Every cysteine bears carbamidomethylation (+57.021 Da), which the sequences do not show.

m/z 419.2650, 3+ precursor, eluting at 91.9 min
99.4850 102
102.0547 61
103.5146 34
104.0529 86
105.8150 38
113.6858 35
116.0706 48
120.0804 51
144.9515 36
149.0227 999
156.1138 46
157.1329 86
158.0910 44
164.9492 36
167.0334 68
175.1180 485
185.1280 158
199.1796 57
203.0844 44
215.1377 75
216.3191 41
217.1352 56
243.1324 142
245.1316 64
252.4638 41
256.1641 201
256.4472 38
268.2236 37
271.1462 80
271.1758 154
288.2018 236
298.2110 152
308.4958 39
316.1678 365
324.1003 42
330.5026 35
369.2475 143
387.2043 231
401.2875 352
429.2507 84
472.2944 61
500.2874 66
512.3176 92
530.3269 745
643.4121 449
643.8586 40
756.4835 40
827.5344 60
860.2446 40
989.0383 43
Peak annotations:
102.0547  imm(E)
104.0529  imm(M)
157.1329  a2
158.0910  y1-NH3
175.1180  y1
185.1280  b2
203.0844  int(AM)
215.1377  int(LE-CO)
217.1352  int(ML-CO)
243.1324  int(LE)
245.1316  int(ML)
271.1758  y2-NH3
288.2018  y2
298.2110  int(LAI)
316.1678  b3
387.2043  int(AMLA)
401.2875  y3
429.2507  b4
472.2944  a5
500.2874  b5
512.3176  y4-H2O
530.3269  y4
643.4121  y5
827.5344  y7
Hits:
- LAMLAILELLR, 99%
Modified residues: none; Calculated mass: 1254.7734 Da; Intensity explained: 64%; Bonds covered: 9 of 10; Species: Phaeodactylum tricornutum; Neutral mass: 1254.773 Da; Order not shown by the fragments: L1-A2

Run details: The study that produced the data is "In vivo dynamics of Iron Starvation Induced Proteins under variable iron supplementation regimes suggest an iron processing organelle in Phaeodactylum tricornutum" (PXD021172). Organism: Phaeodactylum tricornutum. Recorded for this sample: material: cells. The peptides result from digestion with trypsin. Instrument | Q Exactive Plus.